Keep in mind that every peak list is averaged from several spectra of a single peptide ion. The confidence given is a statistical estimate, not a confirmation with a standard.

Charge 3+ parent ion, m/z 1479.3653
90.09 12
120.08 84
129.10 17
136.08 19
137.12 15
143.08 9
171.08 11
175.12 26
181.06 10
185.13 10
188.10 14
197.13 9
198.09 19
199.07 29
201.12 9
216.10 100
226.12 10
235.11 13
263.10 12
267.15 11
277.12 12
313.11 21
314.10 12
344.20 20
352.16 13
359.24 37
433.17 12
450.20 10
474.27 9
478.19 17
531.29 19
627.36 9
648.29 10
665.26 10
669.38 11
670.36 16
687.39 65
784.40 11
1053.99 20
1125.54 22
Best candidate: NTDFFGLVDGLNFAVQYQGKN(+0.98)GNPSGEGFTSGVTNN(+0.98)GRDALR (prob. 55%); anything else (prob. 45%)
Fragment ions: {"y(1) +R": 175.12, "y(3) +AL": 359.24, "y(4) +D": 474.27, "y(6) +GR": 687.39, "y(6)^2+": 344.20, "y(21)^2+": 1053.99, "b(2) +NT": 216.10, "b(4) +DF": 478.19, "y(6)-H2O": 669.38, "y(6)-NH3": 670.36, "y(7)-H2O": 784.40, "b(2)-H2O": 198.09, "b(2)-NH3": 199.07, "b(3)-H2O": 313.11, "b(3)-NH3": 314.10, "b(6)-NH3": 665.26, "a(2)": 188.10, "a(4)": 450.20, "int(AL)": 185.13, "int(VT)": 201.12, "int(DF-CO)": 235.11, "int(DF)": 263.10, "int(FFG)": 352.16, "immonium F": 120.08, "immonium Y": 136.08}

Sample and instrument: Sample from Escherichia coli. The method of fragmentation was HCD.